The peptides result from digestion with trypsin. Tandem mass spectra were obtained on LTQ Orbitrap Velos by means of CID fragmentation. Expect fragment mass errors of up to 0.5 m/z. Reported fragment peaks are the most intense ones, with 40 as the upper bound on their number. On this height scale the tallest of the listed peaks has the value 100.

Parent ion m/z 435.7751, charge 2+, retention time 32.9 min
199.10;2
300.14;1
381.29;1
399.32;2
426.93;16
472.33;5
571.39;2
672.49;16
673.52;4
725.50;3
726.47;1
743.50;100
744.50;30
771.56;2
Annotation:
m/z 672.49: y6
m/z 199.10: b2 +VV
m/z 426.93: precursor-H2O++
m/z 673.52: y6 13C
Peptide call: VVSVTPLR - 0.40; VVLSPVTR - 0.25
Different peptides fit this precursor.
Precursor neutral mass: 869.536 Da